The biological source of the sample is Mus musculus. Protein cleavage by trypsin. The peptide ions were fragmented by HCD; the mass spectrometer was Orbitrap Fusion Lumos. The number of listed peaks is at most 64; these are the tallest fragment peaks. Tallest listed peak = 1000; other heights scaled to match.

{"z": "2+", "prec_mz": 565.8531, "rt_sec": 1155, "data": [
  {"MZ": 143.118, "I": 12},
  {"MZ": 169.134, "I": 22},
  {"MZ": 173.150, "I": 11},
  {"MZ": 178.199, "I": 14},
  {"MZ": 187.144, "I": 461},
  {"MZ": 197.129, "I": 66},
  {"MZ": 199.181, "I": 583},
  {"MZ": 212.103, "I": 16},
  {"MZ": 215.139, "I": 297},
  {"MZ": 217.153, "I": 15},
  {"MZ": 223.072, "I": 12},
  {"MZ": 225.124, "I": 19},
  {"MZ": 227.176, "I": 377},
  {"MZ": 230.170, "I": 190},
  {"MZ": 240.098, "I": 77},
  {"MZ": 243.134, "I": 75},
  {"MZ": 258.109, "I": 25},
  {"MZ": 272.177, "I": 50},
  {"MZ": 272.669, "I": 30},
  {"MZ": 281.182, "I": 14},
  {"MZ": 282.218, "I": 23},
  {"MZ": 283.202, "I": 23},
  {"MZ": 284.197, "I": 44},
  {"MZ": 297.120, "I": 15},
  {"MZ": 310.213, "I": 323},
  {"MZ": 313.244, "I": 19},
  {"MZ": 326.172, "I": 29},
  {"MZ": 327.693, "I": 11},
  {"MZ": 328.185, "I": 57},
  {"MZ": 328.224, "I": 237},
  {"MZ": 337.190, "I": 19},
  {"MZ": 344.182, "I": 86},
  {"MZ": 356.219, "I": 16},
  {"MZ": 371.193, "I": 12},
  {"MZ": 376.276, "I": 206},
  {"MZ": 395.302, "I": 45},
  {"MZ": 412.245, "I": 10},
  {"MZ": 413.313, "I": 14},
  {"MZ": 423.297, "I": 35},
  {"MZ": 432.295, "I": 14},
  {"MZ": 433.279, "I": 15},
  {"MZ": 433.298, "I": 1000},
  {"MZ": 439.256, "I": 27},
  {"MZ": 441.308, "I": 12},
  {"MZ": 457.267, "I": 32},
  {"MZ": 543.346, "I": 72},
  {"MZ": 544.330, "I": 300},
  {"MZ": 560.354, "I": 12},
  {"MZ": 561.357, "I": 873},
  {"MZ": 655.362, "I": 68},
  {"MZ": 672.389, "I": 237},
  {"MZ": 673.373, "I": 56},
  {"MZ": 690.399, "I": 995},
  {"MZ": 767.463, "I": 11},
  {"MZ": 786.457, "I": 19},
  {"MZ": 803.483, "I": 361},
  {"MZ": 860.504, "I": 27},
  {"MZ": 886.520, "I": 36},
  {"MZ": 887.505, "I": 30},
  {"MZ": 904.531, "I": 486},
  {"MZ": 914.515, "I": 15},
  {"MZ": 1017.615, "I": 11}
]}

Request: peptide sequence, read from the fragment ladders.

The precursor m/z of 565.8531 at charge 2+ translates to a neutral mass of 1129.692 Da.

y ladder from the C-terminus, baseline water + proton = 19.018:
y1 376.276: +357.258 = K(+229.16)
y2 433.298: +57.022 = G
y3 561.357: +128.059 = Q
y4 690.399: +129.042 = E
y5 803.483: +113.084 = L/I
y6 904.531: +101.048 = T
y7 1017.615: +113.084 = L/I
Delta mass, final y ion to intact peptide (MH+): 113.08 = L/I

b ions read from the N-terminal end; the starting point is a proton (1.007):
b2 227.176: +226.169 = maybe L/I + L/I
b3 328.224: +101.048 = T
b4 441.308: +113.084 = L/I

Assigned peptide LITLEQGK[+229.1629], theoretical mass 1129.691 Da. Note that the steps do not separate L from I.

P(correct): 0.99
Assignments: 187.144: int. IT-CO | 197.129: int. IT-H2O | 199.181: a2 | 215.139: int. IT | 225.124: int. LE-H2O | 227.176: b2 | 230.170: tag ion | 240.098: int. EQ-H2O | 243.134: int. LE | 258.109: int. EQ | 310.213: b3-H2O | 326.172: int. TLE-H2O | 328.224: b3 | 337.190: y4-NH3(2+) | 344.182: int. TLE | 371.193: int. LEQ | 376.276: y1 | 413.313: a4 | 423.297: b4-H2O | 433.298: y2 | 441.308: b4 | 457.267: int. ITLE | 543.346: y3-H2O | 544.330: y3-NH3 | 561.357: y3 | 672.389: y4-H2O | 673.373: y4-NH3 | 690.399: y4 | 786.457: y5-NH3 | 803.483: y5 | 886.520: y6-H2O | 887.505: y6-NH3 | 904.531: y6 | 1017.615: y7